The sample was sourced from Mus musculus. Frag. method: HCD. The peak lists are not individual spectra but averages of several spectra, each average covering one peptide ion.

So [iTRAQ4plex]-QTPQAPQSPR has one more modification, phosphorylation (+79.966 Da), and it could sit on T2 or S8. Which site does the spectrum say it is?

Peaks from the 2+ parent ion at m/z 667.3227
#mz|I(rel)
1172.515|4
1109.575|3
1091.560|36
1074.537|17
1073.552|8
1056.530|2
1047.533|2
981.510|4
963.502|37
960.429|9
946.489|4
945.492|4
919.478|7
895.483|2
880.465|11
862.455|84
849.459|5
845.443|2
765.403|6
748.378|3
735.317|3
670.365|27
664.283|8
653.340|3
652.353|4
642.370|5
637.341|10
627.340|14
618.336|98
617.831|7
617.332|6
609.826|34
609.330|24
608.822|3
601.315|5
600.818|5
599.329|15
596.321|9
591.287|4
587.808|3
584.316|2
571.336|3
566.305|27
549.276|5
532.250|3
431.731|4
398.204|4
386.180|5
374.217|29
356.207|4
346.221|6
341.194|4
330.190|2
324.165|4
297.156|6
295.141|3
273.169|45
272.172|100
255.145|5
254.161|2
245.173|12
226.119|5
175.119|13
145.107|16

It sits on S8: [iTRAQ4plex]-QTPQAPQS[Phospho]PR. b2 at 374.217, b4 at 599.329 and b5 at 670.365: consistent with S8, not with T2.

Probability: 0.99
Annotated peaks:
175.119 y1
272.172 y2
664.283 y5
735.317 y6
960.429 y8
273.169 b1
374.217 b2
599.329 b4
670.365 b5
895.483 b7
254.161 y2-H2O
255.145 y2-NH3
341.194 y3-H3PO4
566.305 y5-H3PO4
637.341 y6-H3PO4
765.403 y7-H3PO4
862.455 y8-H3PO4
431.731 y8-H3PO4++
963.502 y9-H3PO4
356.207 b2-H2O
652.353 b5-H2O
653.340 b5-NH3
245.173 a1
346.221 a2
571.336 a4
642.370 a5
618.336 prec-H3PO4++
226.119 int. PQ
297.156 int. PQA
398.204 int. TPQA
145.107 whole tag